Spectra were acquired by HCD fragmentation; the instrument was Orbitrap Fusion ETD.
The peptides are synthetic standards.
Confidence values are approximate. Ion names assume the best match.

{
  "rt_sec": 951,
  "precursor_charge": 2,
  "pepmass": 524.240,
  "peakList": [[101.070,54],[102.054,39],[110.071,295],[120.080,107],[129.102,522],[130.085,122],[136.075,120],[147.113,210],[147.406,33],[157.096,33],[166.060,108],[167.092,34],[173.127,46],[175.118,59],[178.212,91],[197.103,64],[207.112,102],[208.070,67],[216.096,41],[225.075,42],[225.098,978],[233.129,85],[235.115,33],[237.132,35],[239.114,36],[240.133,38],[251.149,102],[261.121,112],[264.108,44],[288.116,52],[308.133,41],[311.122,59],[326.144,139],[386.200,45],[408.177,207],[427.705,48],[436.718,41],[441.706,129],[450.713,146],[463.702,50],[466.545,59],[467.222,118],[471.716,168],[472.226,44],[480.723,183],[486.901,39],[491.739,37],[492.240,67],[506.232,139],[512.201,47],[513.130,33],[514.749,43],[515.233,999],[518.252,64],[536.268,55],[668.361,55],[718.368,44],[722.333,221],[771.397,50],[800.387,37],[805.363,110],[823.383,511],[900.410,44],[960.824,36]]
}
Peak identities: {"y(2)": 311.122, "y(3)": 408.177, "y(4)": 536.268, "y(6)": 722.333, "y(7)": 823.383, "y(8)^2+": 480.723, "b(2)": 225.098, "b(3)": 326.144, "b(5)": 512.201, "b(8)": 900.410, "b(8)^2+": 450.713, "y(4)-H2O": 518.252, "y(7)-H2O": 805.363, "y(8)-H2O^2+": 471.716, "b(3)-H2O": 308.133, "b(8)-H2O^2+": 441.706, "a(2)": 197.103, "precursor-H2O^2+": 515.233, "int. PY-CO": 233.129, "int. HT": 239.114, "int. PY": 261.121, "int. TGE": 288.116, "imm. E": 102.054, "imm. H": 110.071, "imm. Y": 136.075, "y(8)-H2O^2+ 13C": 472.226}
Proposed sequence: SHTGEKPYE
Probability: 0.99
Formula: C45H66N12O17; Calculated mass: 1046.4669 Da; Intensity explained: 63%; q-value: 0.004; Peptide ends: one end was not made by the enzyme; Stretches of unproven order: G4-E5